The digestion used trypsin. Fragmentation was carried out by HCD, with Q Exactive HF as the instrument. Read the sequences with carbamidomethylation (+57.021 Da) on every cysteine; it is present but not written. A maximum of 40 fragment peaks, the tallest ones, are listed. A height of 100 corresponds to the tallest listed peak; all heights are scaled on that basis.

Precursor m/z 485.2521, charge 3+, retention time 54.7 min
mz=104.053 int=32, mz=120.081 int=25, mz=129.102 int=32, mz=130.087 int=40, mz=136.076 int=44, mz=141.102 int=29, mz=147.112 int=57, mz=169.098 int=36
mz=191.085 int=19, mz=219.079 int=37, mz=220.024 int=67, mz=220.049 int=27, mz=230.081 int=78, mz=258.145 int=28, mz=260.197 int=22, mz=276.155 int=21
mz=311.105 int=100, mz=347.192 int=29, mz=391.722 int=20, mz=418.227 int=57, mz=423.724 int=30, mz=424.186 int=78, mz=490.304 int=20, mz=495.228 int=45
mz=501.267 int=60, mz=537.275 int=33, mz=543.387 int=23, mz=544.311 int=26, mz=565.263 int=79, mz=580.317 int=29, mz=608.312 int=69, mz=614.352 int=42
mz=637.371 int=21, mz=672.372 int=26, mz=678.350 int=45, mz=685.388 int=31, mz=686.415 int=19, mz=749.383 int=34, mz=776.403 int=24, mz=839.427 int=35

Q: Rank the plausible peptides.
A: YM(ox)ILAPAIM(ox)AAEK, 0.99

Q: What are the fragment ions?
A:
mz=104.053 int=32 imm M, mz=120.081 int=25 n/a, mz=129.102 int=32 y1-18, mz=130.087 int=40 y1-17, mz=136.076 int=44 imm Y, mz=141.102 int=29 int AP-28, mz=147.112 int=57 y1, mz=169.098 int=36 int AP
mz=191.085 int=19 int M(ox)A-28, mz=219.079 int=37 int M(ox)A, mz=220.024 int=67 n/a, mz=220.049 int=27 n/a, mz=230.081 int=78 n/a, mz=258.145 int=28 y2-18, mz=260.197 int=22 n/a, mz=276.155 int=21 y2
mz=311.105 int=100 b2, mz=347.192 int=29 y3, mz=391.722 int=20 y8-64^2, mz=418.227 int=57 y4, mz=423.724 int=30 y8^2, mz=424.186 int=78 b3, mz=490.304 int=20 n/a, mz=495.228 int=45 n/a
mz=501.267 int=60 y5-64, mz=537.275 int=33 b4, mz=543.387 int=23 n/a, mz=544.311 int=26 b5-64, mz=565.263 int=79 y5, mz=580.317 int=29 a5, mz=608.312 int=69 b5, mz=614.352 int=42 y6-64
mz=637.371 int=21 n/a, mz=672.372 int=26 n/a, mz=678.350 int=45 y6, mz=685.388 int=31 y7-64, mz=686.415 int=19 n/a, mz=749.383 int=34 y7, mz=776.403 int=24 b7, mz=839.427 int=35 n/a